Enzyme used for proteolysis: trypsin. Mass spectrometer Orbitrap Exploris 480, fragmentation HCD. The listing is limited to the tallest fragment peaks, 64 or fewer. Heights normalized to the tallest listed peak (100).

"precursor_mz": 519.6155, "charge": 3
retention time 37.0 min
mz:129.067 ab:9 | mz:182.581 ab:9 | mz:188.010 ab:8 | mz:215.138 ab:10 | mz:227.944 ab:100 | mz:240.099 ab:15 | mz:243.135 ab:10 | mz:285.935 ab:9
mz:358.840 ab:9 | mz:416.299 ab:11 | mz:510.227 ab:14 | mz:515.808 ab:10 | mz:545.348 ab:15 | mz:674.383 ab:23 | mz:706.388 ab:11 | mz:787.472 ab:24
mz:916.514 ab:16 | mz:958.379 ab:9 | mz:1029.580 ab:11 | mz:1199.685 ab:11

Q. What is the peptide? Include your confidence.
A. QQEAALELEELKR, 0.99

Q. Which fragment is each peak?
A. {"int LE-CO": 215.14, "b2-NH3": 240.10, "int LE": 243.14, "y3": 416.30, "b5-H2O": 510.23, "y4": 545.35, "y5": 674.38, "y12-NH3++": 706.39, "y6": 787.47, "y7": 916.51, "y8": 1029.58}

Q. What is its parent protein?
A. Caldesmon isoform X1 (Cald1, A0AAX6R0A7, Heterocephalus glaber), residues 524 to 536; the same sequence is also encoded elsewhere (other genes: 1).